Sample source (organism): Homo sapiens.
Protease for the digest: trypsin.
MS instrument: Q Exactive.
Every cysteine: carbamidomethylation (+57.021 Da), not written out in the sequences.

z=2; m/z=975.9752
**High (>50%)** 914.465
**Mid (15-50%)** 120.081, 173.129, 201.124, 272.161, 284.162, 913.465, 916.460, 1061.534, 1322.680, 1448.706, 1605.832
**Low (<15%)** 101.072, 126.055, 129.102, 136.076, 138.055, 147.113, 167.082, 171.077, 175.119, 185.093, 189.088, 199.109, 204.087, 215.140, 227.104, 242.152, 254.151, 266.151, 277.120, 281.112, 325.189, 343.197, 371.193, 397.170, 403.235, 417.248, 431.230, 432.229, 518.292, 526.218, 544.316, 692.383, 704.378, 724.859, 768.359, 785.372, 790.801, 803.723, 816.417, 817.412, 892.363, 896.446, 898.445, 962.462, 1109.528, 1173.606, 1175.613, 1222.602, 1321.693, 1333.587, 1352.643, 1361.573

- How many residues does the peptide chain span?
  Residue count: 17.

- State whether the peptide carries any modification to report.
  No.

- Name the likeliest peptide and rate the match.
  STLSNPELFEEWTGNVK, near certain, 99%

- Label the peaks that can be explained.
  {"120.08": "immonium F", "129.10": "y(1)-H2O", "147.11": "y(1)", "171.08": "b(2)-H2O", "189.09": "b(2)", "284.16": "b(3)-H2O", "343.20": "y(3)-NH3", "371.19": "b(4)-H2O", "417.25": "y(4)", "518.29": "y(5)", "704.38": "y(6)", "724.86": "y(12)++", "962.46": "y(8)", "1109.53": "y(9)", "1222.60": "y(10)", "1448.71": "y(12)"}

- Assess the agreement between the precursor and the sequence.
  The calculated m/z is 975.9758, so the error is -0.6 ppm.